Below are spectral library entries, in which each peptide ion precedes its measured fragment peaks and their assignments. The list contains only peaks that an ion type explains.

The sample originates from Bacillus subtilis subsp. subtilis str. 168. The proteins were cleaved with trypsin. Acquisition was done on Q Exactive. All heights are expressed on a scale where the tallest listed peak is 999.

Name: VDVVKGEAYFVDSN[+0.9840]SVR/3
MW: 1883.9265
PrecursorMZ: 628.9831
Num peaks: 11
120.081 999 F immonium
136.076 669 Y immonium
175.119 129 y1
187.108 135 a2
215.103 158 b2
314.172 84 b3
361.219 377 y3
563.280 344 y5
678.310 421 y6
777.373 162 y7
961.494 127 b9
ID confidence: 98%

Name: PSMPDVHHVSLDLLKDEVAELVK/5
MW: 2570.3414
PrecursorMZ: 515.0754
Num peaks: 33
102.055 136 E immonium
104.053 155 M immonium
110.072 388 H immonium
129.102 999 y1-18
130.086 464 y1-17
147.113 787 y1
157.097 256 a2
167.081 324 b2-18
173.092 91 AE-28 internal
185.092 528 b2
201.087 206 AE internal
201.123 173 SL internal
215.138 76 EL-28 internal
228.171 58 y2-18
237.134 60 VH internal
243.132 140 EL internal
244.129 59 KD internal
245.076 135 DE internal
246.181 416 y2
298.123 281 b3-18
314.171 242 AEL internal
316.134 161 b3
359.266 254 y3
451.202 148 b8^2
470.300 259 y4-18
488.308 369 y4
500.737 59 b9^2
528.209 132 b5
559.344 331 y5
764.336 116 b7
902.478 105 y8
1000.460 95 b9
1315.604 146 b12
ID confidence: 99%